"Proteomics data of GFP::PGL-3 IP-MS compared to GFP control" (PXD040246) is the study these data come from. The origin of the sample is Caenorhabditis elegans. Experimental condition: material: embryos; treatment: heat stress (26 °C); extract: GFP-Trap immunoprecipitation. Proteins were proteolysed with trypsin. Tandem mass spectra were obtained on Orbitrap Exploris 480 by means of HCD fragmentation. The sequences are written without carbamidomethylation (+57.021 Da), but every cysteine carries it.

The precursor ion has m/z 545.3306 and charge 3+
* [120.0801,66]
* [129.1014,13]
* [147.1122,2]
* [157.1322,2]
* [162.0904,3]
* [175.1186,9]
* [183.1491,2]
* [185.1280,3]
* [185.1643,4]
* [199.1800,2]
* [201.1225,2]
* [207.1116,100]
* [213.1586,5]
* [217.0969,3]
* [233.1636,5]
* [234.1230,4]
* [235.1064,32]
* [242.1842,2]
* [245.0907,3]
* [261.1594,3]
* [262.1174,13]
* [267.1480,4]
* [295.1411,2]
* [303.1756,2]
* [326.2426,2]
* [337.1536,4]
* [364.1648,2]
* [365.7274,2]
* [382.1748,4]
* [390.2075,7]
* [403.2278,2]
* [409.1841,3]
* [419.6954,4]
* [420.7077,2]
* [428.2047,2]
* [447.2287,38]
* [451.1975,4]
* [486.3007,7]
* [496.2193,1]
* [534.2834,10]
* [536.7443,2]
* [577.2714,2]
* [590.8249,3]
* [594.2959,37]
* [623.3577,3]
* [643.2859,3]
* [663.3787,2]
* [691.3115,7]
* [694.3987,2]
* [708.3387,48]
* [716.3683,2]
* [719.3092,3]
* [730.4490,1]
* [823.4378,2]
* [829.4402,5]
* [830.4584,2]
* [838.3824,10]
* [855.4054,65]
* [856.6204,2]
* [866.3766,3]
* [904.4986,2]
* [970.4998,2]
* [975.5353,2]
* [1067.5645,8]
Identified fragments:
mz,ion
175.12,y1 +R
486.30,y4 +PTI
623.36,y5 +H
694.40,y6 +A
823.44,y7 +E
970.50,y8 +F
1067.56,y9 +P
534.28,y9^2+
590.82,y10^2+ +L
242.18,b2 +KL
303.18,y5-H2O^2+
120.08,Imm-F
Ranked matches:
* KLVILPFEAHPTIR (0.99)
Modifications: none
Calculated monoisotopic mass: 1632.9715 Da
Intensity explained: 19%
Cleavages seen: 9 of 13
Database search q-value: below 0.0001
From protein: Intron-binding protein aquarius (emb-4, Q9U1Q7)
Position in protein: 1331-1344